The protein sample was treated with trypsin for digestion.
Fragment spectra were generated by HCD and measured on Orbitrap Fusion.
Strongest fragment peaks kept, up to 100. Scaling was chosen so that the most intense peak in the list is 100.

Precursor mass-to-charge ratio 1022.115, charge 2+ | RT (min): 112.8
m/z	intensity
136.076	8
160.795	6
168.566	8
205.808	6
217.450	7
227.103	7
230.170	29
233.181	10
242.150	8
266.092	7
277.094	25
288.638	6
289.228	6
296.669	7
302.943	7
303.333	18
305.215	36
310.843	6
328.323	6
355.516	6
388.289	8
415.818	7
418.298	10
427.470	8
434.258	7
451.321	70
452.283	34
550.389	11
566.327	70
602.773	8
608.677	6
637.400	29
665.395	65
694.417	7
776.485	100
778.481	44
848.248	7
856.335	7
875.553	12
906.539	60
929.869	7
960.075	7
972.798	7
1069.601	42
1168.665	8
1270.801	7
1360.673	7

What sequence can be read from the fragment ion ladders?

The neutral mass calculated from the precursor m/z 1022.115 and charge 2+ is 2042.215 Da.

y ions, from the C-terminus, starting at water plus a proton (19.018):
y1 451.321: +432.303 = K(+304.21)
y2 550.389: +99.068 = V
y4 776.485: +226.096 = a gap, perhaps E + P
y5 875.553: +99.068 = V
From: last y ion; to: whole peptide (MH+); difference: 1167.67 = unidentified residues

From a start of one proton (1.007), the b ions read from the N-terminal end:
b1 452.283: +451.276 = F with the terminal +304.21
b2 566.327: +114.044 = N
b3 665.395: +99.068 = V
b4 778.481: +113.086 = L/I
b5 906.539: +128.058 = Q
b6 1069.601: +163.062 = Y
b7 1168.665: +99.064 = V

Partial sequence: [TMTpro]-FNVLQYVV<226.096>VK[TMTpro]. Read L as L or I.

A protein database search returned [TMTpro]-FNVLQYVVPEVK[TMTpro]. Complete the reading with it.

The gap of 226.096 is PE, calculated 226.095.
Its calculated mass is 2042.206 Da, and the precursor gives 2042.215.

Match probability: 99%
Assignments: 451.321: y_1 | 550.389: y_2 | 776.485: y_4 | 875.553: y_5 | 452.283: b_1 | 566.327: b_2 | 665.395: b_3 | 778.481: b_4 | 906.539: b_5 | 1069.601: b_6 | 1168.665: b_7 | 637.400: a_3 | 227.103: int(PE) | 242.150: int(LQ) | 136.076: imm Y | 305.215: whole tag